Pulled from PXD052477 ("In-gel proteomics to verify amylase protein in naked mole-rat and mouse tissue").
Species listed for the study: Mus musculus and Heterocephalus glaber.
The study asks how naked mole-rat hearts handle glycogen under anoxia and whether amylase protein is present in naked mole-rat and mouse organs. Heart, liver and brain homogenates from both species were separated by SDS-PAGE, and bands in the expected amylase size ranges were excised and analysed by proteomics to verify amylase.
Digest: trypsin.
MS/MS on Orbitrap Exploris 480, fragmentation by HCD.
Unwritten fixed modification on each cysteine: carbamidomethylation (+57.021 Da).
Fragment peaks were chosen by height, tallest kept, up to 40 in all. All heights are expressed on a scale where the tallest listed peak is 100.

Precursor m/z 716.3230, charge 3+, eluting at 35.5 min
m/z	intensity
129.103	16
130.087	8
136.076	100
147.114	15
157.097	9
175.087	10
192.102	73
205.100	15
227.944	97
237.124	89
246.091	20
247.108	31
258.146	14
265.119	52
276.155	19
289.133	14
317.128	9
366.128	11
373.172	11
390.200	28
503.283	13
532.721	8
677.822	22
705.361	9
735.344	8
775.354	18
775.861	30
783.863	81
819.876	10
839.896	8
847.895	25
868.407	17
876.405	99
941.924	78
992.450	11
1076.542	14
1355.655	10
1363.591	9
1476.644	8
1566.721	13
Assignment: YTMGGAPDYDRSQW(ox)LNEK
Match probability: 0.99
PTMs: oxidation on W14
Formula: C93H135N25O32S
Calculated monoisotopic mass: 2145.9426 Da
Error: +2.1 ppm
Share of listed intensity explained: 74%
Protein match: Glutathione S-transferase (LOC101705794, G5BQX2)
Location: 33-50
Species: Heterocephalus glaber
Fragment assignments:
  147.11 y1
  276.16 y2
  390.20 y3
  503.28 y4
  705.36 y5
  1076.54 y8
  677.82 y10++
  735.34 y11++
  1566.72 y12
  783.86 y12++
  847.90 y14++
  876.41 y15++
  941.92 y16++
  992.45 y17++
  265.12 b2
  129.10 y1-H2O
  130.09 y1-NH3
  258.15 y2-H2O
  373.17 y3-NH3
  775.35 y12-NH3++
  247.11 b2-H2O
  237.12 a2
  246.09 internal MGG
  317.13 internal MGGA
  136.08 imm(Y)
  775.86 y12-NH3++ isotope